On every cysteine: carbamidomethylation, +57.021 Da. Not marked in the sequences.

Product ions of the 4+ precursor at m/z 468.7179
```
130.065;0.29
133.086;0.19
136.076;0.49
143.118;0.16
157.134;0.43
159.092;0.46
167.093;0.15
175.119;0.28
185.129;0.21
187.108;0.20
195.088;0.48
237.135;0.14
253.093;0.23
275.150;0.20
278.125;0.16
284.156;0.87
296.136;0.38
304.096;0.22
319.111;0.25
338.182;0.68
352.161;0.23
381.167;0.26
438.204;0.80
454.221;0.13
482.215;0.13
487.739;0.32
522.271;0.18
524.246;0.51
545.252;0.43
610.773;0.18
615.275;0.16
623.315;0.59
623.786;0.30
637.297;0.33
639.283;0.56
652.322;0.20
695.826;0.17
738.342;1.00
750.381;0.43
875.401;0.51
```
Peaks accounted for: immonium Y = 136.076; immonium W = 159.092; int(GH-CO) = 167.093; y1 = 175.119; int(GH) = 195.088; int(VH) = 237.135; int(HD) = 253.093; b3-H2O = 278.125; b3 = 296.136; int(GMD) = 304.096; y2 = 338.182; int(DVH) = 352.161; int(GHW) = 381.167; y7++ = 438.204; a4 = 454.221; b4 = 482.215; y8++ = 487.739; y4 = 524.246; y9++ = 545.252; y10++ = 610.773; y5 = 623.315; y11++ = 639.283; b6 = 652.322; y12++ = 695.826; y6 = 738.342; y7 = 875.401
Leading candidate: TGHWLGMDVHDVGEYR (almost certain)
PTMs: none | Elemental formula: C82H118N24O25S | Monoisotopic mass: 1870.8421 Da | Precursor error: +0.2 ppm | Matched intensity: 70% | Source protein: Xaa-Pro aminopeptidase (pepQ, Q0KEB5) | Position in protein: 366-381 | Protein's organism: Cupriavidus necator | Precursor neutral mass: 1870.842 Da

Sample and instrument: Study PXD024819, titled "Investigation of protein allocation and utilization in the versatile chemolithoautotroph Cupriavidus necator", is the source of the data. The sample was obtained from Cupriavidus necator H16. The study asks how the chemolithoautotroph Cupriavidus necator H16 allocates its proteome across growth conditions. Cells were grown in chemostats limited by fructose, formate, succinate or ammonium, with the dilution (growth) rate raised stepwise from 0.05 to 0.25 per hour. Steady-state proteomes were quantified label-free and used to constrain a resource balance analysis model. Digestion protease: trypsin. Acquisition details: instrument Q Exactive HF, fragmentation HCD.